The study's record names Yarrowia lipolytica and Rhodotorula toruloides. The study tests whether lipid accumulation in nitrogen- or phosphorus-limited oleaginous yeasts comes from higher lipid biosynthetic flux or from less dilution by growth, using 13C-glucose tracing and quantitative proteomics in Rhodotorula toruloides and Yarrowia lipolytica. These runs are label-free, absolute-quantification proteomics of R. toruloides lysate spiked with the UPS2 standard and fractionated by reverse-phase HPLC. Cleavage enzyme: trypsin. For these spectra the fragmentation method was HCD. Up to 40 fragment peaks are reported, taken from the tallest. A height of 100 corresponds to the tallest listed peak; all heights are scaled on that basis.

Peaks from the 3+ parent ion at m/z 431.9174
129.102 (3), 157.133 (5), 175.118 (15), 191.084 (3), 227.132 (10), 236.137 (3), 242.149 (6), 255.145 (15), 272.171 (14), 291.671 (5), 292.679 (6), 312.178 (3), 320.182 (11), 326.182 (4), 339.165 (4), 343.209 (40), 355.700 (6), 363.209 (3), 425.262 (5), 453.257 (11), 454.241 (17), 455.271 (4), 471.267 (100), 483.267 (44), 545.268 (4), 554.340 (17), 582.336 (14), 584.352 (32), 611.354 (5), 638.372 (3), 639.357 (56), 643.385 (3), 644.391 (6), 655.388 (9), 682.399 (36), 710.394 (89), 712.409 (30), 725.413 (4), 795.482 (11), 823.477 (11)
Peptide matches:
#1 RPTAGVGAIQAPR [secure]
Theoretical neutral mass: 1292.7313 Da
Error: -0.7 ppm
Intensity explained: 91%
Stretches of unproven order: R1-G5
Identified fragments: y1 175.118, y4 2+ 236.137, int(IQ) 242.149, y2-NH3 255.145, y2 272.171, b6 2+ 291.671, y5 2+ 292.679, b7 2+ 320.182, y3-NH3 326.182, y3 343.209, b8 2+ 355.700, y4-H2O 453.257, y4-NH3 454.241, a5 455.271, y4 471.267, b5 483.267, a6 554.340, b6 582.336, y5 584.352, b7 639.357, y6 655.388, a8 682.399, b8 710.394, y7 712.409, a9 795.482, b9 823.477